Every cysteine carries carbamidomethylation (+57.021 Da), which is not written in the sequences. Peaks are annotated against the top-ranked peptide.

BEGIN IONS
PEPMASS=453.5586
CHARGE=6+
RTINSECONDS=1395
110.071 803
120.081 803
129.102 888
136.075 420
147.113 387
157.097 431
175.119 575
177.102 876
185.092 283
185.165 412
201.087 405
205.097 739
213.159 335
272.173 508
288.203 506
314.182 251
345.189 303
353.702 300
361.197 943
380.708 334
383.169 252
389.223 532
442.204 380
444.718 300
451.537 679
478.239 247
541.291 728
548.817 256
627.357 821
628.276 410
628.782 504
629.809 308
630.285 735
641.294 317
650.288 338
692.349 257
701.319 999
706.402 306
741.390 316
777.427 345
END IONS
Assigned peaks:
110.071: immonium H
175.119: y1
288.203: y2
314.182: y5 2+
361.197: y9 3+
383.169: b4
478.239: b5-H2O
541.291: y9 2+
627.357: y5
650.288: b12 2+
Likeliest peptide: SHASLPSDHHETPPAAPDKNPQNIR, 0.90
Mods: none; Molecular formula: C115H178N38O39; Theoretical neutral mass: 2715.3113 Da; Precursor error: -1.2 ppm; Share of listed intensity explained: 28%; Source protein: Neural cell adhesion molecule L1-like protein (Chl1, P70232); Taxon: Mus musculus; Precursor neutral mass: 2715.308 Da

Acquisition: Species listed for the study: Homo sapiens and Mus musculus. The study asks what sacsin, the protein lost in the neurodegenerative ataxia ARSACS, does in neurons. Endogenous sacsin was immunoprecipitated from SH-SY5Y cells differentiated into neurons, with SACS knockout cells as the negative control, to find its interactors. Label-free proteomics compared cerebella of 5-month-old Sacs knockout and wild-type mice (3 each, each injected twice). The sample: strain: C57BL/6; material: cerebellum; genotype: Sacs knockout; extract: whole tissue lysate (8 M urea); method: Orbitrap Exploris 480. Proteins were subjected to digestion with trypsin. Fragmentation method: HCD.